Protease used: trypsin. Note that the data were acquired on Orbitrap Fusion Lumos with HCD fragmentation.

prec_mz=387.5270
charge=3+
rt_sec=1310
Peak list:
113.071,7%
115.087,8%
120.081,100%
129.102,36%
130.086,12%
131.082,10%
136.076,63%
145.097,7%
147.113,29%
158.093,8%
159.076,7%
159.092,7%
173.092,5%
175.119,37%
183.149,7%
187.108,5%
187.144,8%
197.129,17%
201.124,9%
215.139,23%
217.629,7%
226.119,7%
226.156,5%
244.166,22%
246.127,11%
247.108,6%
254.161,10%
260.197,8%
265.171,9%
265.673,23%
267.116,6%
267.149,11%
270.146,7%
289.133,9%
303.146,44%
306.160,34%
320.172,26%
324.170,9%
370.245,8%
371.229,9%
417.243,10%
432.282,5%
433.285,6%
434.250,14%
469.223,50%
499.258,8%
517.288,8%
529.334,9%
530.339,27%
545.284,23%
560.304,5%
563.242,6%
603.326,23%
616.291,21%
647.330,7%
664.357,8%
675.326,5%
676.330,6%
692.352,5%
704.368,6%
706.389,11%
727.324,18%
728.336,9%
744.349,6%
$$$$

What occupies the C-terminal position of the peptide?
Arginine, R.

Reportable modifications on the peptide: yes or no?
Nope.

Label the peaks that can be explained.
y1 (175.119) | y2 (306.160) | y3 (469.223) | y4 (616.291) | y5 (744.349) | y7(2+) (499.258) | b2 (320.172) | b4 (545.284) | b5 (692.352) | y1-17 (158.093) | y2-17 (289.133) | y5-17 (727.324) | b2-17 (303.146) | b5-17 (675.326) | a4 (517.288) | a5 (664.357) | PQ internal (226.119) | RP internal (254.161) | immonium F (120.081) | immonium Y (136.076)

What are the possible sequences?
YRPQFYMR (very high, 99%)

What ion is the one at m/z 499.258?
That's y7(2+) at m/z 499.258, in other words the last 7 residues (RPQFYMR), charge 2+.